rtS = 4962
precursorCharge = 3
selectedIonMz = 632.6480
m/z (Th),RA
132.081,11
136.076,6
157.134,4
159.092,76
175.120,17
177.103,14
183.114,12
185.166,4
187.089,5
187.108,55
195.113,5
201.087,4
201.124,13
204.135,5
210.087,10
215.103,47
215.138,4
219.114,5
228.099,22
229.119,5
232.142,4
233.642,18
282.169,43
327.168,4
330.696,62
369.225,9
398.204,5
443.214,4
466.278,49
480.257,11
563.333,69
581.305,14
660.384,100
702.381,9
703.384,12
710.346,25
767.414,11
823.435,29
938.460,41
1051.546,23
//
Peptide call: GSTVAFDGDVTWPPPPPR
Match probability: 90%
Could also be: -
Theoretical neutral mass: 1894.9214 Da | Precursor mass error: +0.4 ppm | Bond coverage: 6 of 17 | From protein: NAD(P) transhydrogenase subunit alpha (Pden_4048, A1B9C0) | Residues: 362-379 | Species: Paracoccus denitrificans | Order not shown by the fragments: G1-G8, D9-W12
Peaks accounted for:
immonium W	159.092
y1	175.120
int(TV-H2O)	183.114
int(PP)	195.113
int(TV)	201.124
int(AF)	219.114
b3-H2O	228.099
y4++	233.642
y5++	282.169
b4-H2O	327.168
y6++	330.696
y3	369.225
b5-H2O	398.204
y4	466.278
y5	563.333
y10++	581.305
y6	660.384
Apparently also in the isolation window: DVIDLETTFGR (2+), giving b2 215.103, y2 232.142, b4 443.214, y4 480.257, y6 710.346, y7 823.435, y8 938.460, y9 1051.546

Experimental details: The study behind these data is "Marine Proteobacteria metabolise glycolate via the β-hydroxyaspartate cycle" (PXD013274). The sample material stems from Paracoccus denitrificans PD1222. Recorded for this sample: strain: PD1222; material: cells; time: mid-exponential phase; extract: SDS lysate, tryptic peptides (SP3). For digestion, trypsin was used. Instrument | Q Exactive.